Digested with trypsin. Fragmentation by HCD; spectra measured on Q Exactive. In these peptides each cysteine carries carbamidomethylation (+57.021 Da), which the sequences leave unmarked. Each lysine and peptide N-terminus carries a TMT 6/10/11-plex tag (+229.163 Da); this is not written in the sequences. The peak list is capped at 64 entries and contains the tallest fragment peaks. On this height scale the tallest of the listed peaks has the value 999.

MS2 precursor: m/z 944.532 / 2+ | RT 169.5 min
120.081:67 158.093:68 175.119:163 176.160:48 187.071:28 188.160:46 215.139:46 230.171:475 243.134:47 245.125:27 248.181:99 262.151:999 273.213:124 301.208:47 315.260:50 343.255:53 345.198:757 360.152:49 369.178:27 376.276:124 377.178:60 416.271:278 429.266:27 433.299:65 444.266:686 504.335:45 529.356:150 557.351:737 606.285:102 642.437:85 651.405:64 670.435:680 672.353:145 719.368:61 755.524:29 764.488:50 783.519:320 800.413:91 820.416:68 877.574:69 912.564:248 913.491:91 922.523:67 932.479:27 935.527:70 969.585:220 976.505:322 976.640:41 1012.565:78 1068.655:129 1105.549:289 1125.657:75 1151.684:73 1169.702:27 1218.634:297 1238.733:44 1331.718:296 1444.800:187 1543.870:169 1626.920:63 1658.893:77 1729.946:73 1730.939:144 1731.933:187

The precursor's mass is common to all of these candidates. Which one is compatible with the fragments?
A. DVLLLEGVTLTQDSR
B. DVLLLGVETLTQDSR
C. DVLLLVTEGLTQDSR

Which one? A, DVLLLEGVTLTQDSR.

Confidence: confident, 99%
Identified fragments:
175.119  y1
262.151  y2
377.178  y3
606.285  y5
719.368  y6
820.416  y7
976.505  y9
1105.549  y10
1218.634  y11
1331.718  y12
1444.800  y13
1543.870  y14
345.198  b1
444.266  b2
557.351  b3
670.435  b4
783.519  b5
912.564  b6
969.585  b7
1068.655  b8
1169.702  b9
1626.920  b13
158.093  y1-NH3
245.125  y2-NH3
360.152  y3-NH3
1151.684  b9-H2O
416.271  a2
529.356  a3
642.437  a4
755.524  a5
935.527  parent-H2O^2
187.071  internal-EG
215.139  internal-TL
243.134  internal-LE
230.171  intact tag